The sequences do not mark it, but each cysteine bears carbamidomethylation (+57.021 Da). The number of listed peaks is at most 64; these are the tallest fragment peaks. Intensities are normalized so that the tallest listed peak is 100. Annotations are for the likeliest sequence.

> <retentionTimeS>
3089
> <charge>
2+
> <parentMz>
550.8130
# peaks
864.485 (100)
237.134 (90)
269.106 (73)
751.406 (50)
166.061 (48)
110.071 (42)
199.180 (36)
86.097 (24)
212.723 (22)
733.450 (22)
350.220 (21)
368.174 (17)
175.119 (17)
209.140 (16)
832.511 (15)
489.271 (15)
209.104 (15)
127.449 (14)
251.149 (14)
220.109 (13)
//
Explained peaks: y1 175.119, y5 489.271, y7 751.406, y8 864.485, b2 237.134, b3 350.220, a2 209.140, internal HL 251.149, imm(L/I) 86.097, imm(H) 110.071
Potential peptides:
* VHLYVGSIGR | 90%
Chemical formula: C50H81N15O13 | Calculated mass: 1099.6138 Da | Precursor error: -2.2 ppm | Intensity explained: 59% | Backbone bonds with an ion: 4 of 9 | Residues whose order the peaks leave open: V1-H2, Y4-V5, G6-G9

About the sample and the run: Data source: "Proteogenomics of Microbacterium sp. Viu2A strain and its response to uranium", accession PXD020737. The sample was obtained from Microbacterium sp. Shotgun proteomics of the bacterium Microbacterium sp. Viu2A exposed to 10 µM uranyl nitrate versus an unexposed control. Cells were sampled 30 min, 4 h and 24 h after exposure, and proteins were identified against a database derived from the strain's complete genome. Sample conditions: strain: Viu2A. The protease here was trypsin. Measured on Q Exactive HF.